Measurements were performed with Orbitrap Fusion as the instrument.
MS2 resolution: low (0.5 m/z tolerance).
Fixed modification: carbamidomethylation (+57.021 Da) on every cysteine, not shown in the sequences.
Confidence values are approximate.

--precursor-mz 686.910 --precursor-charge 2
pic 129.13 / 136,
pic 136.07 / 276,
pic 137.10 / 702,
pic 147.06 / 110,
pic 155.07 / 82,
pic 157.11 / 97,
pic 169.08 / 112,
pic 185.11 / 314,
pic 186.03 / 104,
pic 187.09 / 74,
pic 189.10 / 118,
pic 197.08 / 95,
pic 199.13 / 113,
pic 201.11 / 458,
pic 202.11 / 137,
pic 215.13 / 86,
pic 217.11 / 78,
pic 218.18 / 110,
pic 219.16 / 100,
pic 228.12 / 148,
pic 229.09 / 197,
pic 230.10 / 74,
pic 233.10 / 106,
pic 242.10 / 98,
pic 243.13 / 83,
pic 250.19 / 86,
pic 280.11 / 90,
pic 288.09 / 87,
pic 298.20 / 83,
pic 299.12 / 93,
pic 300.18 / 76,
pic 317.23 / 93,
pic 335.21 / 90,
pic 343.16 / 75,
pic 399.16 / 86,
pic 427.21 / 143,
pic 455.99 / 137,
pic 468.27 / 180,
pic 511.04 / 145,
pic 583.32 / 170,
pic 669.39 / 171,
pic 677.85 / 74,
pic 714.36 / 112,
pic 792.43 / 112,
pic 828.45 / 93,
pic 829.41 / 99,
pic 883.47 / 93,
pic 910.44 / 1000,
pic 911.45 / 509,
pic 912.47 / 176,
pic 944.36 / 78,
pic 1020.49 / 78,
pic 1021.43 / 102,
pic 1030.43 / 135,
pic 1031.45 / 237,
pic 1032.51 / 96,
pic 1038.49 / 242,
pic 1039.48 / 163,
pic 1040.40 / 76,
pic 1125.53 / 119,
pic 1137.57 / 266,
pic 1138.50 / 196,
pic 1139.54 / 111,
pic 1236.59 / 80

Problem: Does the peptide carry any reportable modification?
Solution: Yes, this peptide has a heavy SILAC label on K1 and a heavy SILAC label on R12.

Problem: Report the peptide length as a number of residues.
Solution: The peptide is 12 residues long.

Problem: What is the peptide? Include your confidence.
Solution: K(+8.01)VVQPVMPTSLR(+10.01)
Estimated probability: 0.99
Other possibilities: -

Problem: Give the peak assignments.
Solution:
mz,ion
185.11,y1
298.20,y2
583.32,y5
714.36,y6
910.44,y8
455.99,y8++
1038.49,y9
1137.57,y10
1236.59,y11
335.21,b3
280.11,y2-H2O
468.27,y4-H2O
1020.49,y9-H2O
218.18,b2-H2O
317.23,b3-H2O
677.85,parent-H2O++
911.45,y8 iso1
1039.48,y9 iso1
1138.50,y10 iso1

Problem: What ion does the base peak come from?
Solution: The ion y8 accounts for m/z 910.44: the last 8 residues (PVMPTSLR), charge 1+.